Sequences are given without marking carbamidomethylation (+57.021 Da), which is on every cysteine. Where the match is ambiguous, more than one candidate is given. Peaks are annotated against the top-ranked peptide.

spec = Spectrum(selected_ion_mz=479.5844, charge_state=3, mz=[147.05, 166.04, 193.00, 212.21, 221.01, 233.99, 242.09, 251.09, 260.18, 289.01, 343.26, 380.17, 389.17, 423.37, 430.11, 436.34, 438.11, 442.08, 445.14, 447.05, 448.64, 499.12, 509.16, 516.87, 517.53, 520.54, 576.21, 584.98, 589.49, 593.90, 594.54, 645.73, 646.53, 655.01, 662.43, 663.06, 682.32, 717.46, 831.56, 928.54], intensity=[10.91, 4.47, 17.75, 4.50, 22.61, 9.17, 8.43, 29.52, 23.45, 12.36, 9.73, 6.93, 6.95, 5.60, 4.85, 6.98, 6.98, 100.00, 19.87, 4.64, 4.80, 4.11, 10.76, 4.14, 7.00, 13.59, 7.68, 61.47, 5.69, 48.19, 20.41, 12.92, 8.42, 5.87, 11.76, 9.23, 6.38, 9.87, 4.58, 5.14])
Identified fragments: 147.05 = y(1), 251.09 = b(2), 380.17 = b(3), 389.17 = y(3), 442.08 = y(11)+++, 509.16 = b(4), 520.54 = y(9)-H2O++, 584.98 = y(10)-H2O++, 593.90 = y(10)++, 645.73 = b(11)++, 662.43 = y(11)++, 717.46 = y(6), 831.56 = y(7), 928.54 = y(8)
Best match: IHEEPNAEKLQ[Deamidated]K (prob. 0.95)
PTMs: deamidation on Q11 | Molecular formula: C62H101N17O22 | Calculated monoisotopic mass: 1435.7307 Da | Precursor error: +0.5 ppm | Matched intensity: 58% | Cleavages seen: 8 of 11 | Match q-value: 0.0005 | Species: Bacillus subtilis | Measured neutral mass: 1435.731 Da | Order taken from the database: A7-K9, L10-Q11

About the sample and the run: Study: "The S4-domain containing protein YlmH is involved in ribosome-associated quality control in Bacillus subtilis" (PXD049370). Taxonomy: Bacillus subtilis subsp. subtilis str. 168. The sample: strain: 168; material: cells; medium: LB; extract: anti-FLAG affinity pull-down, in-gel tryptic digest. The peptides come from proteins digested with trypsin. The experiment used Q Exactive Plus as its mass spectrometer. Fragment masses are of low resolution, good to about 0.5 m/z.